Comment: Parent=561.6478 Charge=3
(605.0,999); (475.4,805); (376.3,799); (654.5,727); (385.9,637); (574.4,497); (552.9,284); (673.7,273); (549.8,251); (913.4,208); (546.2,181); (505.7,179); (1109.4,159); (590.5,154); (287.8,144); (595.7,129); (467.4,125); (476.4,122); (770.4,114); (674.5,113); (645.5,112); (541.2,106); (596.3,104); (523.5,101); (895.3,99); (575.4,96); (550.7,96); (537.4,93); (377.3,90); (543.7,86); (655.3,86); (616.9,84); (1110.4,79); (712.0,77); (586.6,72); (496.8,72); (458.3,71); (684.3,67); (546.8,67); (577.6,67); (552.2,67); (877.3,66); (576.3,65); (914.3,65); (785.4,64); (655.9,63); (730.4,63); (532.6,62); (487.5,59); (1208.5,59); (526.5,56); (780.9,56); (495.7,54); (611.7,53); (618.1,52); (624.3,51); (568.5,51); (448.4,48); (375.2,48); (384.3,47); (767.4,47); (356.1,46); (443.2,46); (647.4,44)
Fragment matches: [(376.3, "y1 +K[TMT6plex]"), (475.4, "y2 +V"), (574.4, "y3 +V"), (287.8, "y3++"), (770.4, "y5 +PV"), (385.9, "y5++"), (467.4, "y6++ +Y"), (568.5, "y8++ +TT"), (712.0, "y11++ +LSS"), (913.4, "b8"), (505.7, "b9++ +P"), (1109.4, "b10 +V"), (1208.5, "b11 +V"), (605.0, "b11++"), (654.5, "b12++ +V"), (356.1, "b3-H2O"), (443.2, "b4-H2O"), (448.4, "b8-H2O++"), (496.8, "b9-H2O++"), (546.2, "b10-H2O++"), (595.7, "b11-H2O++"), (645.5, "b12-H2O++"), (377.3, "y1 isotope"), (476.4, "y2 isotope"), (575.4, "y3 isotope"), (914.3, "b8 isotope"), (1110.4, "b10 isotope")]
Interpretation: EMLSSTTYPVVVK[TMT6plex]
Conf.: 0.99
Modifications: a TMT 6/10/11-plex tag on K13 | Error: +3.1 ppm | Matched intensity: 67% | Taxon: Homo sapiens | Precursor neutral mass: 1681.922 Da | Stretches of unproven order: E1-M2, L3-S5

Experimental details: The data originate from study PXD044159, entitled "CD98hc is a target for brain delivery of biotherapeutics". Derived from Homo sapiens. For digestion, trypsin was used. The instrument was Orbitrap Fusion, and the fragmentation method was CID. The fragment scans are low resolution (about ±0.5 m/z).